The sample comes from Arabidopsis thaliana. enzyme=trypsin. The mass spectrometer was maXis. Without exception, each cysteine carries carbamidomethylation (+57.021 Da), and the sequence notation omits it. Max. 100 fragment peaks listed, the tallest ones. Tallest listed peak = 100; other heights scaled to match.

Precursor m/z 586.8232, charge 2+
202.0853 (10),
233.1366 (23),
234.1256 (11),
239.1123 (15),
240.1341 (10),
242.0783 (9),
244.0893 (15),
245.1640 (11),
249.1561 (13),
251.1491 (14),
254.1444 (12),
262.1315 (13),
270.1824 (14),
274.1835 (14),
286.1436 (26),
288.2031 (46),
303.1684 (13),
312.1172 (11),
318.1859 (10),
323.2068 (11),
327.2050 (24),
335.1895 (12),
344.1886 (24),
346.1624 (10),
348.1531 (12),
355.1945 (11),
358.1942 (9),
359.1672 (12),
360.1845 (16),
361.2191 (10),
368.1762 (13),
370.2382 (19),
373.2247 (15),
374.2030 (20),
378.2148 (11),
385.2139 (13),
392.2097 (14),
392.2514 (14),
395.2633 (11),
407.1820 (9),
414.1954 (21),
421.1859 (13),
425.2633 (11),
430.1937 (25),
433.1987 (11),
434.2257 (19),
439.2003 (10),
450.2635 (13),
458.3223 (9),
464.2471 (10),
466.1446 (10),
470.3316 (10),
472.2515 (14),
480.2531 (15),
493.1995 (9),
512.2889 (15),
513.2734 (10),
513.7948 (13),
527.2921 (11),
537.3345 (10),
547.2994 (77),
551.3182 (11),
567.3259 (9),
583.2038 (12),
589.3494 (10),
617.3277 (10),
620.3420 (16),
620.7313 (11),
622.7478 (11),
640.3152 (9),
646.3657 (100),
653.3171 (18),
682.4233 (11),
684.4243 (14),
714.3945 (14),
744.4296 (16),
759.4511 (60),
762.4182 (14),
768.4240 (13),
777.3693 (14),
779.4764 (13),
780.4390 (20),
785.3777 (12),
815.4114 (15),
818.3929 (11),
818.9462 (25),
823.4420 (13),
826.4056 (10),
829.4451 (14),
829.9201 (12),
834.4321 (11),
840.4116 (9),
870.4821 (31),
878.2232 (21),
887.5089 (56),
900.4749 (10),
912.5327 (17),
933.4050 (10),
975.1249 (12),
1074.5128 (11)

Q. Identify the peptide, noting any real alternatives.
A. DAVQLVWVSR (0.99)

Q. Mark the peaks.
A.
286.1436  b3
344.1886  y3-NH3
361.2191  y3
414.1954  b4
472.2515  internal VWVS
547.2994  y4
646.3657  y5
759.4511  y6
870.4821  y7-NH3
887.5089  y7

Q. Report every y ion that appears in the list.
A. y3, y4, y5, y6 and y7.

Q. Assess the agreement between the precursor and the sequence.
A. Theoretical m/z 586.8248; mass error -2.6 ppm.

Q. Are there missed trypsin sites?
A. None present.

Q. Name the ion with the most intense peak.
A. m/z 646.3657 represents y5, namely the last 5 residues (VWVSR), charge 1+.